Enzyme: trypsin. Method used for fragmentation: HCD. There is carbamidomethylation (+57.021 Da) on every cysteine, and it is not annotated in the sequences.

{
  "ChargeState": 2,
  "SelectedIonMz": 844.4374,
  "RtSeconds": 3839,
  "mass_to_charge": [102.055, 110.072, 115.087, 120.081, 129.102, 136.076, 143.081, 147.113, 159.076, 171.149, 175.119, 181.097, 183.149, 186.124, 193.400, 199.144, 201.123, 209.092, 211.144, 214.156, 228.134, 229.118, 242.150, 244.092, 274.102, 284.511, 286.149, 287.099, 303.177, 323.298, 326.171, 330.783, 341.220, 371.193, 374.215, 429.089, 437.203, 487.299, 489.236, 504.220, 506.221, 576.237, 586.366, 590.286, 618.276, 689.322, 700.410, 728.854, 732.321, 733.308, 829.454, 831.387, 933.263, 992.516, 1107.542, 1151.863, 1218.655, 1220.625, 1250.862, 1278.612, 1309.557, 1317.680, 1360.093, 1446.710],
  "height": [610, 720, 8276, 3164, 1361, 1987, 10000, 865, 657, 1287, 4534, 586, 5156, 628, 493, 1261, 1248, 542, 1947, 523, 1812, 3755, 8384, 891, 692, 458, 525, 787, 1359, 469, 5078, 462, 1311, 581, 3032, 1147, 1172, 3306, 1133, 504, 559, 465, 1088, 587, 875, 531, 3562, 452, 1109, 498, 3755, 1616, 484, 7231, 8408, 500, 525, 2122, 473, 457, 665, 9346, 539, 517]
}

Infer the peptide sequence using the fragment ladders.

The precursor ion (m/z 844.4374, charge 2+) has a neutral mass of 1686.860 Da.

y-ion ladder, read starting at the C-terminus, from H2O plus a proton (19.018):
y1 175.119: +156.101 = R
y2 303.177: +128.058 = Q
y3 374.215: +71.038 = A
y4 487.299: +113.084 = L/I
y5 586.366: +99.067 = V
y6 700.410: +114.044 = N
y7 829.454: +129.044 = E
y8 992.516: +163.062 = Y
y9 1107.542: +115.026 = D
y10 1220.625: +113.083 = L/I
y11 1317.680: +97.055 = P
y12 1446.710: +129.030 = E
Remaining mass between the last y ion and MH+: 241.16 = a gap that could be L/I + Q

Reading the b ions from the N-terminus, with a proton (1.007) as the start:
b(n) 143.081: +142.074 = possibly A + A
b(n) 242.150: +99.069 = V
b(n) 371.193: +129.043 = E

Partial sequence: <142.074>VEPLDYENVLAQR. I and L are not distinguished.

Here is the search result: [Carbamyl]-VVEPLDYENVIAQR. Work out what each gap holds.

142.074: [Carbamyl]-V, 142.074 by calculation
The whole peptide comes to 1686.858 Da, against 1686.860 measured.

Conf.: very strong
Identified fragments: 102.06 (E immonium), 115.09 (a1), 136.08 (Y immonium), 143.08 (b1), 175.12 (y1), 183.15 (int. PL-CO), 201.12 (int. VE-CO), 211.14 (int. PL), 214.16 (a2), 229.12 (int. VE), 242.15 (b2), 244.09 (int. EN), 286.15 (y2-NH3), 303.18 (y2), 326.17 (int. VEP), 371.19 (b3), 374.22 (y3), 487.30 (y4), 489.24 (int. PLDY), 506.22 (int. YENV), 586.37 (y5), 618.28 (int. PLDYE), 700.41 (y6), 732.32 (int. PLDYEN), 829.45 (y7), 992.52 (y8), 1107.54 (y9), 1220.63 (y10), 1317.68 (y11), 1446.71 (y12)